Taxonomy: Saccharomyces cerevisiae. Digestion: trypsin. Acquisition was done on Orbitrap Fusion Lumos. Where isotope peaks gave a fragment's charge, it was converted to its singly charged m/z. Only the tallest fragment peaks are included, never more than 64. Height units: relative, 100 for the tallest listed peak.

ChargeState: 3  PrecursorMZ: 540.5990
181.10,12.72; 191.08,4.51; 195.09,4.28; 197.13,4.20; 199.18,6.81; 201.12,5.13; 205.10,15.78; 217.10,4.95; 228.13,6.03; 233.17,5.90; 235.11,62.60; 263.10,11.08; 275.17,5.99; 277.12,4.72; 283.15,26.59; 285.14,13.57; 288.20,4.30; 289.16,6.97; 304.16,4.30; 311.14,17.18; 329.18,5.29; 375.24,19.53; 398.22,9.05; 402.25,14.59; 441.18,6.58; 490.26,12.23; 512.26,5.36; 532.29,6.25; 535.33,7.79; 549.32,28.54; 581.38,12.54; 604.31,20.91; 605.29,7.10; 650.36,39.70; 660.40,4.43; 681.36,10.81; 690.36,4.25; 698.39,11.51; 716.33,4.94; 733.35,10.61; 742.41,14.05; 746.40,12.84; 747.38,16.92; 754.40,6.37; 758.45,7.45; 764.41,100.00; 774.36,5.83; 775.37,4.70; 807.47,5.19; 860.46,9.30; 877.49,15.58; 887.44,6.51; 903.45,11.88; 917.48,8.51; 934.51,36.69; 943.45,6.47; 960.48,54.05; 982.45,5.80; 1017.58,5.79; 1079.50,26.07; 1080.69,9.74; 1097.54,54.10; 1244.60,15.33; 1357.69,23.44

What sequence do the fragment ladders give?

The precursor at m/z 540.5990, charge 3+, has a neutral mass of 1618.775 Da.

y series, read from the C-terminus, starting from water plus a proton (19.018):
y2 288.20: +269.18 = a gap that fits L/I + R (order open)
y3 375.24: +87.04 = S
y4 490.26: +115.02 = D
y5 604.31: +114.05 = N
y6 733.35: +129.04 = E
y8 903.45: +170.10 = a gap that fits A + V, or G + L/I (order open)
y9 960.48: +57.03 = G
y10 1097.54: +137.06 = H
y11 1244.60: +147.06 = F
y12 1357.69: +113.09 = L/I
MH+ exceeds the last y ion by 262.09, corresponding to a gap that fits D + F, or M + M (order open)

b-ion series, N-terminus onward, starting at 1.007 (a proton):
b2 263.10: +262.09 = a gap that fits D + F, or M + M (order open)
b? 774.36: +511.26 = a stretch that the mass alone does not identify
b? 887.44: +113.08 = L/I

Joining the ladders at b 774.36 and y 903.45: 57.02 = G

So far the sequence reads {262.09}LFHGGLENDS{269.18}, with masses in place of the unread parts. Leu and Ile weigh the same, so both are written L.

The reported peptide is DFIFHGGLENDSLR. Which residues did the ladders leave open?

262.09 = DF (calculated 262.095)
269.18 = LR (calculated 269.185)
Whole peptide: calculated 1618.774 Da, measured 1618.775.

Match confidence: 0.99
Peak identities: [(228.13, "GGL internal"), (235.11, "a2+"), (263.10, "b2+"), (288.20, "y2+"), (375.24, "y3+"), (398.22, "IFH internal"), (490.26, "y4+"), (604.31, "y5+"), (716.33, "y6-NH3+"), (733.35, "y6+"), (774.36, "b7+"), (887.44, "b8+"), (903.45, "y8+"), (943.45, "y9-NH3+"), (960.48, "y9+"), (1097.54, "y10+"), (1244.60, "y11+"), (1357.69, "y12+")]